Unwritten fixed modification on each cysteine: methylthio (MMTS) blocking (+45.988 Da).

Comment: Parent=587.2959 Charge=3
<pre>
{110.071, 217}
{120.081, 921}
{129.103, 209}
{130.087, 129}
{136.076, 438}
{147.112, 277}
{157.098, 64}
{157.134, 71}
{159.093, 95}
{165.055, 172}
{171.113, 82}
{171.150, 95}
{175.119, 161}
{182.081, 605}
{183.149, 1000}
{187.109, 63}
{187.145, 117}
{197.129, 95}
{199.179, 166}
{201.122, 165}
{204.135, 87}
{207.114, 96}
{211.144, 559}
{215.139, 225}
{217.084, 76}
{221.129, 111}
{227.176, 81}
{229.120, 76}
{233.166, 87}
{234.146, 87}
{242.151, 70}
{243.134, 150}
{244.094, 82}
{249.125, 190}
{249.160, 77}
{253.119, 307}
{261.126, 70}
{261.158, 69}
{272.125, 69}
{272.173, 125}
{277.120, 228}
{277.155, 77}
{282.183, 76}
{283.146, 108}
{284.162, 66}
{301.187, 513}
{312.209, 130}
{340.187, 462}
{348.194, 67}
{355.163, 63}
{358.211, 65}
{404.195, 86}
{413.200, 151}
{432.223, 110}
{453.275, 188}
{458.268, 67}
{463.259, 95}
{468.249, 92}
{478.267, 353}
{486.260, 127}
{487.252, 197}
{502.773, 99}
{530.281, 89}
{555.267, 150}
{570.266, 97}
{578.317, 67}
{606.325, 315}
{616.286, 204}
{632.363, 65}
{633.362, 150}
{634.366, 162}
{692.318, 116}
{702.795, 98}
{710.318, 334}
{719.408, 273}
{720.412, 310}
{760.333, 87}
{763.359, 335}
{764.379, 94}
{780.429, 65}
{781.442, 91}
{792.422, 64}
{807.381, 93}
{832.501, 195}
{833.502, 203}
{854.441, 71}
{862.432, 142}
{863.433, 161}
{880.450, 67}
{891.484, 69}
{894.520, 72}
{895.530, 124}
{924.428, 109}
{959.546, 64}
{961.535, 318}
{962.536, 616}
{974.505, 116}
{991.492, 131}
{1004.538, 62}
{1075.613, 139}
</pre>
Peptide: VGDTIPSVEVFEGEPGK - high, 99%
Modified residues: none
Monoisotopic mass: 1758.8676 Da
Explained intensity: 23%
Bonds covered: 11 of 16
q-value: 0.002
Protein's organism: Rattus norvegicus
Neutral mass: 1758.866 Da
Residues the ladder does not order: V1-G2, T4-I5, P6-V8, G13-E14
Peaks accounted for:
120.081	immonium F
129.103	a_2
130.087	y_1-NH3
147.112	y_1
157.098	b_2
187.109	y_2-NH3
204.135	y_2
272.125	b_3
284.162	y_3-NH3
301.187	y_3
355.163	b_4-H2O
413.200	y_4-NH3
468.249	b_5-H2O
486.260	b_5
487.252	y_5
616.286	y_6
763.359	y_7
862.432	y_8
880.450	b_9-H2O
991.492	y_9

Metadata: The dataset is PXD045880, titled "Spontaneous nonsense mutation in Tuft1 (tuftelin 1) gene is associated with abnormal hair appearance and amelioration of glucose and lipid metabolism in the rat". Taxon: Rattus norvegicus. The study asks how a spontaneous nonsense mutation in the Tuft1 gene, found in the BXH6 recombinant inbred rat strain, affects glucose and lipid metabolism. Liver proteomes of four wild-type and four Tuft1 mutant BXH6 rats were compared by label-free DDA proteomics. Liver powder solubilised in 1% SDS, reduced with TCEP, alkylated with MMTS, SP4 cleanup, Lys-C/trypsin digestion, C18 desalting; 50 cm C18 nanoLC, 120 min gradient, Orbitrap Exploris 480 DDA with FAIMS (-40/-60 V). Sample conditions: strain: BXH6 recombinant inbred; material: liver; genotype: Tuft1 nonsense mutant. Enzymatic digestion was performed using trypsin. Acquisition details: instrument Orbitrap Exploris 480, fragmentation HCD.